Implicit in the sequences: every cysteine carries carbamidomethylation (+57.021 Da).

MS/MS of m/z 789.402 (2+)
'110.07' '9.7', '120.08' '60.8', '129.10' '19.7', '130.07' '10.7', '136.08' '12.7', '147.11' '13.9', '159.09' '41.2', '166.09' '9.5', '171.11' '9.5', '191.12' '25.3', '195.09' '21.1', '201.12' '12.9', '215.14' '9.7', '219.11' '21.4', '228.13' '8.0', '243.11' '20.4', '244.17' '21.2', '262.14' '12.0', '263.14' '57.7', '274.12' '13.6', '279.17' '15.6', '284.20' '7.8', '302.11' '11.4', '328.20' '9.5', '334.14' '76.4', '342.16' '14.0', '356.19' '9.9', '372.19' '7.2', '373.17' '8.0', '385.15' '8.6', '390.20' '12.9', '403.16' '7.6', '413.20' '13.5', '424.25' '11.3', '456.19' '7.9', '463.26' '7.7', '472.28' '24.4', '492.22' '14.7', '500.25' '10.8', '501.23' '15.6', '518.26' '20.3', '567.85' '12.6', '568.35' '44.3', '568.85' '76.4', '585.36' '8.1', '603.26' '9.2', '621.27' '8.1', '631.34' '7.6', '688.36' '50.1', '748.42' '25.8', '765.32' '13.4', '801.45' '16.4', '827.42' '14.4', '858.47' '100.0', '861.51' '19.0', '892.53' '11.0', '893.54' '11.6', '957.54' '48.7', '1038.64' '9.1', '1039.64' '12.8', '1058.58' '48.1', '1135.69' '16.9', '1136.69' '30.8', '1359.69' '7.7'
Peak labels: 147.11 is y1 +K; 262.14 is y2 +D; 390.20 is y3 +Q; 518.26 is y4 +Q; 631.34 is y5 +I; 688.36 is y6 +G; 801.45 is y7 +L; 858.47 is y8 +G; 957.54 is y9 +V; 1058.58 is y10 +T; 1359.69 is y12 +DW; 219.11 is b2 +FA; 334.14 is b3 +D; 621.27 is b5 +WT; 129.10 is y1-H2O; 372.19 is y3-H2O; 373.17 is y3-NH3; 500.25 is y4-H2O; 501.23 is y4-NH3; 603.26 is b5-H2O; 191.12 is a2; 171.11 is int GL; 201.12 is int TV; 228.13 is int GLG; 274.12 is int DW-CO; 284.20 is int LGI; 302.11 is int DW; 385.15 is int DWT-H2O; 403.16 is int DWT; 120.08 is imm(F); 159.09 is imm(W)
Best candidate: FADWTVGLGIQQDK
Certainty: 99%
PTMs: none; Elemental formula: C72H108N18O22; Monoisotopic mass: 1576.7886 Da; Explained intensity: 54%; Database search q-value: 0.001; Residues whose order the peaks leave open: F1-A2

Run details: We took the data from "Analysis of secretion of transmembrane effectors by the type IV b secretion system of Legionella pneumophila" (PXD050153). Biological source: Legionella pneumophila. Peptides were produced with trypsin as the protease. Instrument: Q Exactive; fragmentation: HCD.